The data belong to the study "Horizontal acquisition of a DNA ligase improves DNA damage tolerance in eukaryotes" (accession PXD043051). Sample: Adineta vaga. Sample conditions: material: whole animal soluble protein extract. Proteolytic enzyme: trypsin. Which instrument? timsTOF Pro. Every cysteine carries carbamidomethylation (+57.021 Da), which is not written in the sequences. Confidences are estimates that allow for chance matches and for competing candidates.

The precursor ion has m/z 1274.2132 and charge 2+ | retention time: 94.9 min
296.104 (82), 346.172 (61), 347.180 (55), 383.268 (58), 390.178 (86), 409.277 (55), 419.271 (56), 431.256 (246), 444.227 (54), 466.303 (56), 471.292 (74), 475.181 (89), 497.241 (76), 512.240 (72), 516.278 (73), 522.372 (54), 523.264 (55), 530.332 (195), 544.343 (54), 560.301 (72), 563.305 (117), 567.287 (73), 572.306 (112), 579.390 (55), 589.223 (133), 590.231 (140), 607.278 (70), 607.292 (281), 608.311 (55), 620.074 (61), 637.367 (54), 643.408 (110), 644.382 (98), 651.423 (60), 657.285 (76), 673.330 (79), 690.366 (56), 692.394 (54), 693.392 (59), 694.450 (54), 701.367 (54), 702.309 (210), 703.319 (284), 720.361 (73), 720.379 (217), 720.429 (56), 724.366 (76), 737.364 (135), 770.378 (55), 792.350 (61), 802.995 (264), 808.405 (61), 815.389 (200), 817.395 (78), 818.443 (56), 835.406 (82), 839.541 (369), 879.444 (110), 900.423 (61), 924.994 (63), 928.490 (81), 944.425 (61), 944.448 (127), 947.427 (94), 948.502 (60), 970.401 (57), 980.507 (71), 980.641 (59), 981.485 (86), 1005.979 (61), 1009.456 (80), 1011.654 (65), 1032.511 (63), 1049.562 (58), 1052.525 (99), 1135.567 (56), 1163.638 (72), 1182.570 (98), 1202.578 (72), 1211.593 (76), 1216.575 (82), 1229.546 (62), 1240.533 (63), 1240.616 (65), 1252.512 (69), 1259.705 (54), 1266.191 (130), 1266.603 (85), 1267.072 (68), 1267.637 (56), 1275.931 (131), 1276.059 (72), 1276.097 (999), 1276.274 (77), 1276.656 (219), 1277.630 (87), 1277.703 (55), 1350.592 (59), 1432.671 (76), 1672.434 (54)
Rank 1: (-17.03)-QEFSNLLEKPQLQGIPVLVLGNK (probable)
Bonds covered: 9 of 22
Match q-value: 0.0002
Stretches of unproven order: Q1-S4, K9-I15, P16-V17, L20-K23
Ions assigned:
431.26 → y4+
475.18 → b4+
530.33 → y5+
589.22 → b5+
643.41 → y6+
702.31 → b6+
815.39 → b7+
839.54 → y8+
944.43 → b8+